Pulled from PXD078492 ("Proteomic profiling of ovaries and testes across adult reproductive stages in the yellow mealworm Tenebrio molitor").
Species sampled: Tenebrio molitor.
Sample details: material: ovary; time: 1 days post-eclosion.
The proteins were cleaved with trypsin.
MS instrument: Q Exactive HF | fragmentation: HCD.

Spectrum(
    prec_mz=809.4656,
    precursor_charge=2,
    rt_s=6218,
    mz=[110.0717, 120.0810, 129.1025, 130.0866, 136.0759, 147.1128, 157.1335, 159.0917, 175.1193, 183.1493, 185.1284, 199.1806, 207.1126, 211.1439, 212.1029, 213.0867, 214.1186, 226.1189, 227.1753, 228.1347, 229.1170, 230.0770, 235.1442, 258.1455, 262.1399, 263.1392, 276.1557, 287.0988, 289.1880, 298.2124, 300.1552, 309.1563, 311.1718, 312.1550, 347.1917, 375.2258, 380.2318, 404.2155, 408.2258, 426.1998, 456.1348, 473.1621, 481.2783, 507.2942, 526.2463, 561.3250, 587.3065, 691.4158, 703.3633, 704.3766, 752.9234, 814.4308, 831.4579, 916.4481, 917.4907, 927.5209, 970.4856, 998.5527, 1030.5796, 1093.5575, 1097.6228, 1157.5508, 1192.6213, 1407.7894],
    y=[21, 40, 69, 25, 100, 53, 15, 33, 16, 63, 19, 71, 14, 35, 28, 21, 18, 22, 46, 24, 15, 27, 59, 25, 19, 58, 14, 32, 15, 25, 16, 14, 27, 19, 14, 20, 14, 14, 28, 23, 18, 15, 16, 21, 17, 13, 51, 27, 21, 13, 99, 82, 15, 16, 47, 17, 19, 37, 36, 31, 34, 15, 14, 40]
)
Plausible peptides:
1. LPPNVVAIPDVVDAAK (99%)
Monoisotopic mass: 1616.9138 Da
Mass error: +1.8 ppm
Intensity explained: 38%
Backbone bonds with an ion: 9 of 15
Protein: Glycerol-3-phosphate dehydrogenase [NAD(+)] (GEV33_012823, A0A8J6H8F0)
Protein positions: 404-419
Protein's organism: Tenebrio molitor
Precursor neutral mass: 1616.917 Da
Stretches of unproven order: P3-V5, P9-V12
Fragment ions: 752.9234 = y15++, 814.4308 = y8+, 129.1025 = y1-H2O+, 183.1493 = a2+, 147.1128 = y1+, 1407.7894 = y14+, 998.5527 = y10+, 211.1439 = b2+, 1097.6228 = y11+, 408.2258 = int PPNV, 311.1718 = int PNV, 691.4158 = b7+, 130.0866 = y1-NH3+, 507.2942 = int PPNVV, 312.1550 = int PDV, 927.5209 = y9+, 481.2783 = int PNVVA, 289.1880 = y3+, 404.2155 = y4+, 309.1563 = int PPN